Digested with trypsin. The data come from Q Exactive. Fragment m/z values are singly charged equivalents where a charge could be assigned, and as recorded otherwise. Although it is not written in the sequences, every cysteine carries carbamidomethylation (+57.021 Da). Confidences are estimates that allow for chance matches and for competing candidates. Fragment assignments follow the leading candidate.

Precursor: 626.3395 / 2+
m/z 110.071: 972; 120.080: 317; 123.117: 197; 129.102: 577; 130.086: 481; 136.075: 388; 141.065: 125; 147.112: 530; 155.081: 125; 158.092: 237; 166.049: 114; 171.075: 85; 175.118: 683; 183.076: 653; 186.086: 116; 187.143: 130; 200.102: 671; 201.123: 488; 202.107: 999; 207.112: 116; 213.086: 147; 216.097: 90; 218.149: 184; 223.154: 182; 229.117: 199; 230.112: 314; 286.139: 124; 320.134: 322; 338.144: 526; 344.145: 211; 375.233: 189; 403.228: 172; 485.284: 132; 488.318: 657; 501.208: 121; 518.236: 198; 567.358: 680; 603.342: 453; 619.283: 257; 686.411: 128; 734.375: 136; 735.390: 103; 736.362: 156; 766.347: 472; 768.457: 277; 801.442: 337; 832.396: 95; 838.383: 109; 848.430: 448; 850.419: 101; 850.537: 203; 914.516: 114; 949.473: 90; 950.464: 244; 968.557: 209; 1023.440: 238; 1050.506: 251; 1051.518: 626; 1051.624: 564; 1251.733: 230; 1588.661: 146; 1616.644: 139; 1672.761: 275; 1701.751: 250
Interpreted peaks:
147.11 → y1 +K
218.15 → y2 +A
403.23 → y4 +AN
686.41 → y7 +GLI
801.44 → y8 +D
914.52 → y9 +I
338.14 → b3 +EAH
736.36 → b7
129.10 → y1-H2O
130.09 → y1-NH3
201.12 → y2-NH3
183.08 → b2-H2O
320.13 → b3-H2O
286.14 → IDG internal
110.07 → Imm-H
Possible identities:
* EAHIDGLIANAK (prob. 99%)
Modifications: none; Elemental formula: C54H90N16O18; Error: +2.0 ppm; Intensity explained: 30%; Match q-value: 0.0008; Order not shown by the fragments: E1-H3, G6-L7, A9-N10